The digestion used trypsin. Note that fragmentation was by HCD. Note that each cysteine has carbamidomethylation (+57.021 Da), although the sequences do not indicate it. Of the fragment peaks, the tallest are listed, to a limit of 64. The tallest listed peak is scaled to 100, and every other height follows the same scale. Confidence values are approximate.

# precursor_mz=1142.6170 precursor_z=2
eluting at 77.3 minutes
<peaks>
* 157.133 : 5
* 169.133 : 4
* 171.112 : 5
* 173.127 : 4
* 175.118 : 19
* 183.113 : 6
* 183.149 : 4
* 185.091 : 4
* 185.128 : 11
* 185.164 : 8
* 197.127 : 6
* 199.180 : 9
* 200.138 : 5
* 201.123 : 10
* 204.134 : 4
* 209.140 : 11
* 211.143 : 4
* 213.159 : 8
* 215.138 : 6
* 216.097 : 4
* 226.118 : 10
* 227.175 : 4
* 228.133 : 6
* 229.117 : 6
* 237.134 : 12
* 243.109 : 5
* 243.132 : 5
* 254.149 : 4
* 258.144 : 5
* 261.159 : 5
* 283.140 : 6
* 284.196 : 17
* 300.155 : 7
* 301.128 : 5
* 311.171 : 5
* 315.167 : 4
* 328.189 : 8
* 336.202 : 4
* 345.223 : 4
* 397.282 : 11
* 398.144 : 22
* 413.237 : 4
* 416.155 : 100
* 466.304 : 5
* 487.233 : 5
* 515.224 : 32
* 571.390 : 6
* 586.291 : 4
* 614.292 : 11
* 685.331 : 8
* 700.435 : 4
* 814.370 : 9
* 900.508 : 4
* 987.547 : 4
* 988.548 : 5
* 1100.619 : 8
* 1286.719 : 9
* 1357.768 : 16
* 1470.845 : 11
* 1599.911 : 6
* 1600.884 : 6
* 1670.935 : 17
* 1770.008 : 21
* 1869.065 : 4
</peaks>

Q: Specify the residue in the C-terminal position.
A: Residue: arginine (R).

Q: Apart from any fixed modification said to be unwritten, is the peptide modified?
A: No reportable modification.

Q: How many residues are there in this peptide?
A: 21 residues in total.

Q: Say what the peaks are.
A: 157.133 (int IA-CO), 171.112 (int VA), 173.127 (int LS-CO), 175.118 (y1), 183.113 (int LS-H2O), 185.128 (int IA), 185.164 (int VL-CO), 199.180 (int LL-CO), 201.123 (int LS), 209.140 (int HV-CO), 213.159 (int VL), 215.138 (int EI-CO), 227.175 (int LL), 237.134 (int HV), 243.132 (int EI), 258.144 (int ASV), 284.196 (int LAV), 300.155 (int VAE), 301.128 (int YH), 336.202 (int HVV), 345.223 (y3), 397.282 (int LLAV), 398.144 (b3-H2O), 413.237 (int VAEI), 416.155 (b3), 515.224 (b4), 571.390 (y5), 614.292 (b5), 685.331 (b6), 700.435 (y6), 814.370 (b7), 900.508 (y8), 987.547 (y9), 988.548 (y9 iso1), 1100.619 (y10), 1286.719 (y12), 1357.768 (y13), 1470.845 (y14), 1599.911 (y15), 1670.935 (y16), 1770.008 (y17), 1869.065 (y18)

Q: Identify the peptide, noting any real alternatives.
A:
#1 DYHVVAEIASVLSAEELLAVR 0.99

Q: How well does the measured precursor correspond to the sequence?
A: The calculated m/z equals 1142.6128; accordingly, the error equals +3.7 ppm.

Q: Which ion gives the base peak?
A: m/z 416.155 is b3: the first 3 residues (DYH), charge 1+.

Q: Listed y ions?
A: y1, y3, y5, y6, y8, y9, y10, y12, y13, y14, y15, y16, y17 and y18.